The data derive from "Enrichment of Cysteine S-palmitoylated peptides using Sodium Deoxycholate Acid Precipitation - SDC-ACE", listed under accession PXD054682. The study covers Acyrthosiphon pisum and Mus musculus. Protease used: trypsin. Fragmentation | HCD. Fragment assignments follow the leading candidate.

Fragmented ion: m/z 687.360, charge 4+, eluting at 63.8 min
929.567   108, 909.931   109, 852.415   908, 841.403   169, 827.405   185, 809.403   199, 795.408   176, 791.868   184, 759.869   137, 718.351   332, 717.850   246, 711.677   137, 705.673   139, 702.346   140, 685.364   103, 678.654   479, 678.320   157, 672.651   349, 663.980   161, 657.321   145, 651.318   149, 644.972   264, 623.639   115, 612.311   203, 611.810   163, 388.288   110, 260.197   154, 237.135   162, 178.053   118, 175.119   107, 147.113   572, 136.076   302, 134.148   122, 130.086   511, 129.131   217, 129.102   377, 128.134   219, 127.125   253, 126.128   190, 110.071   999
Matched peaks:
110.071  imm(H)
129.102  y1-H2O
130.086  y1-NH3
147.113  y1
237.135  b2
260.197  y2
611.810  b10++
612.311  b10++ isotope
678.320  b17+++
717.850  b12++
718.351  b12++ isotope
852.415  b7
929.567  y8
Candidate: VHAIRC(cam)DVRDPDM(ox)VHNTVLELIK [very likely, 90%]
Elemental formula: C117H196N36O36S2
Explained intensity: 50%
Protein's organism: Mus musculus
Residues the ladder does not order: V1-H2, A3-D7, V8-D10, P11-D12, M13-H15, N16-T17, V18-L21